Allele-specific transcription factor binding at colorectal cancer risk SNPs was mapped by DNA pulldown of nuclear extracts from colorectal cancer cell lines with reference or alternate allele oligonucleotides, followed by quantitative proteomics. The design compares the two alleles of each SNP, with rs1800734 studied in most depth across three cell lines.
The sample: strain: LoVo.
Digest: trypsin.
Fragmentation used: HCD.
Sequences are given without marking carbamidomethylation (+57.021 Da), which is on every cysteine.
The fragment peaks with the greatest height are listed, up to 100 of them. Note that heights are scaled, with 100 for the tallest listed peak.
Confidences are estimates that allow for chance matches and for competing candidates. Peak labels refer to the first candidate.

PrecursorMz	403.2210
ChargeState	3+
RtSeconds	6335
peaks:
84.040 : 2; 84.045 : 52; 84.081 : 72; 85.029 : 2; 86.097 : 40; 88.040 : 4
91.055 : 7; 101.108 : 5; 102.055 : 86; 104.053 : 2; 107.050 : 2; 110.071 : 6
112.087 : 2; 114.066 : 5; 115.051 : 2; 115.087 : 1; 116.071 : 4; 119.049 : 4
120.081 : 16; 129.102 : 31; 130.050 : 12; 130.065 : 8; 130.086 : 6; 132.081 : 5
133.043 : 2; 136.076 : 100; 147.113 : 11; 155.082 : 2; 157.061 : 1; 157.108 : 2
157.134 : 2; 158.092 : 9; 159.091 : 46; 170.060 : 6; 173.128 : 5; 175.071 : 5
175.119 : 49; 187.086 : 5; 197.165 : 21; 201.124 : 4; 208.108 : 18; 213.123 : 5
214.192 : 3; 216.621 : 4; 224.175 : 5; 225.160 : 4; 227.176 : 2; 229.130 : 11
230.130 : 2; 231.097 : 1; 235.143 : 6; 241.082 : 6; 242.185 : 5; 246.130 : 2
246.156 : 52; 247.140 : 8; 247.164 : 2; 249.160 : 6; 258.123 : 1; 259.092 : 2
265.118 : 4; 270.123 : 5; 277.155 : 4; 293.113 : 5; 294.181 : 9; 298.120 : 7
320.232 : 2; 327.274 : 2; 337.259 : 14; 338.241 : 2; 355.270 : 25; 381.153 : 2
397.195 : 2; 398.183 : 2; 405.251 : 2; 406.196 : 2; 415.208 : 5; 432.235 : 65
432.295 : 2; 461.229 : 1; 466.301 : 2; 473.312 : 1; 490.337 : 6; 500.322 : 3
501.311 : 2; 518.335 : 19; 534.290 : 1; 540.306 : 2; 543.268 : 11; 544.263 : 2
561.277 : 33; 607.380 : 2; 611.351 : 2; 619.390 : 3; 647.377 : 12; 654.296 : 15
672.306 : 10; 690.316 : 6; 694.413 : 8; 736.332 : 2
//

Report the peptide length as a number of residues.
Peptide length = 9 residues.

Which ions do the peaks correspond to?
y1 +R 175.119; y2 +A 246.156; y3 +W 432.235; y3++ 216.621; y4 +E 561.277; y5 +E 690.316; b2 +KL 242.185; b3 +L 355.270; b4 +Y 518.335; b5 +E 647.377; y1-H2O 157.108; y1-NH3 158.092; y2-NH3 229.130; y3-NH3 415.208; y3-NH3++ 208.108; y4-H2O 543.268; y5-H2O 672.306; b2-H2O 224.175; b2-NH3 225.160; b3-H2O 337.259; b3-NH3 338.241; b4-H2O 500.322; b4-NH3 501.311; a1 101.108; a2 214.192; a3 327.274; a4 490.337; internal LL 227.176; internal WA-CO 230.130; internal EE-CO 231.097; internal EE-H2O 241.082; internal LY-CO 249.160; internal WA 258.123; internal EE 259.092; internal YE-CO 265.118; internal LY 277.155; internal YE 293.113; internal LYE 406.196; E-H2O immonium 84.045; K-NH3 immonium 84.081; L/I immonium 86.097; E immonium 102.055; R-NH3 immonium 112.087; Y immonium 136.076; W immonium 159.091

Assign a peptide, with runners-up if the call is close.
KLLYEEWAR
Match probability: 99%